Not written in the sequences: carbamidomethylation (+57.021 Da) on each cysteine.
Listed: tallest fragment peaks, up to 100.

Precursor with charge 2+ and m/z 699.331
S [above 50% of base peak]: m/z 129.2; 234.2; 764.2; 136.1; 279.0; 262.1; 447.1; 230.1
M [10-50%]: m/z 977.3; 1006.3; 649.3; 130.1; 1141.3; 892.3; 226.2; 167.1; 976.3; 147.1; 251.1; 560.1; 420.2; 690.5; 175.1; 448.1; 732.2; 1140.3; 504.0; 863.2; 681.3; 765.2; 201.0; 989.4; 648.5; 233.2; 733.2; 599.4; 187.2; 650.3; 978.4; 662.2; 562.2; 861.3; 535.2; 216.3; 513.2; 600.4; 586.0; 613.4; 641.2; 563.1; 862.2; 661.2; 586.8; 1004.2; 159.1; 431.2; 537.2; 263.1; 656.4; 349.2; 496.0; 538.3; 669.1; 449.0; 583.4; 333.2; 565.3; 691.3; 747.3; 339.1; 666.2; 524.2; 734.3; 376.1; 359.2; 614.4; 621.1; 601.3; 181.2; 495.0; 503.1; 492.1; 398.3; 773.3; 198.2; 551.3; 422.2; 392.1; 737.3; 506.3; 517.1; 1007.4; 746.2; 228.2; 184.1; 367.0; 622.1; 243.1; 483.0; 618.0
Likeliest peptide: YDINKN[Deamidated]NDSVSK
Confidence in the match: 55%
Could also be: YDINKNN[Deamidated]DSVSK (45%)
These differ only in where the modification sits.
Precursor neutral mass: 1396.647 Da
Matched peaks (top candidate):
  147.1 y1 +K
  234.2 y2 +S
  333.2 y3 +V
  420.2 y4 +S
  535.2 y5 +D
  649.3 y6 +N
  764.2 y7 +N[Deamidated]
  892.3 y8 +K
  447.1 y8++
  1006.3 y9 +N
  560.1 y10++ +I
  279.0 b2 +YD
  392.1 b3 +I
  506.3 b4 +N
  863.2 b7 +KN[Deamidated]N
  129.2 y1-H2O
  251.1 a2
  690.5 parent-H2O++
  650.3 y6 isotope
  765.2 y7 isotope
  1007.4 y9 isotope

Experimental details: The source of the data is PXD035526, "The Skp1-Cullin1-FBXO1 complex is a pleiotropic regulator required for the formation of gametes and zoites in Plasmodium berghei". The sample comes from Plasmodium berghei anka. The sample: strain: ANKA; extract: anti-HA co-immunoprecipitation. Fragments were measured at unit resolution, so match them within 0.5 m/z.